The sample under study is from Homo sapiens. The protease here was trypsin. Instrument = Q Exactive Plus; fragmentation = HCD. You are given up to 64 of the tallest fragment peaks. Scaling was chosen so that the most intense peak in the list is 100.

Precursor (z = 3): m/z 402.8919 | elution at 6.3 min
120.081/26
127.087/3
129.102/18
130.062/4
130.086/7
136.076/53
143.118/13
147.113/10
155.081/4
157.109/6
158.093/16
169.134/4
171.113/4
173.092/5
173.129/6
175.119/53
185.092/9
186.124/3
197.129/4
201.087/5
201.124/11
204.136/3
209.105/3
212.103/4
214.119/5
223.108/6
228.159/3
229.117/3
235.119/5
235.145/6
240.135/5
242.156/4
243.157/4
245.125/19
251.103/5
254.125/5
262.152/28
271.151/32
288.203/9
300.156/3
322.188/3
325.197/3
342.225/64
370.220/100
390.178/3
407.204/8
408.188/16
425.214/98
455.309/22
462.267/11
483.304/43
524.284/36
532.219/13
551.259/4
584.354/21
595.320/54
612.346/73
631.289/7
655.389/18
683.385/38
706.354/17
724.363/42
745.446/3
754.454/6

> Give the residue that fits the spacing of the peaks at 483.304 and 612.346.
A gap of 129.042 fits glutamate (E), residue mass 129.043.

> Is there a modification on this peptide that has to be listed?
Modifications to report: none.

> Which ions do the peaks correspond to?
136.08 [imm(Y)]; 143.12 [internal-AV-28]; 157.11 [y1-18]; 158.09 [y1-17]; 171.11 [internal-AV]; 173.09 [internal-EA-28]; 175.12 [y1]; 186.12 [internal-NV-28]; 201.09 [internal-EA]; 214.12 [internal-NV]; 223.11 [internal-YS-28]; 242.16 [b4^2]; 243.16 [a2]; 245.13 [y2-17]; 251.10 [internal-YS]; 254.13 [b2-17]; 262.15 [y2]; 271.15 [b2]; 300.16 [internal-EAV]; 342.23 [a3]; 370.22 [b3]; 407.20 [y3-18]; 408.19 [y3-17]; 425.21 [y3]; 455.31 [a4]; 483.30 [b4]; 524.28 [y4]; 584.35 [a5]; 595.32 [y5]; 612.35 [b5]; 655.39 [a6]; 683.39 [b6]; 706.35 [y6-18]; 724.36 [y6]

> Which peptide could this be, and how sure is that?
RNVIEAVYSR [99%]

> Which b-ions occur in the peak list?
b2, b3, b4, b5 and b6.

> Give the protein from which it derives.
Protein phosphatase 1B (PPM1B, O75688), residues 360 to 369.

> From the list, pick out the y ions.
y1, y2, y3, y4, y5 and y6.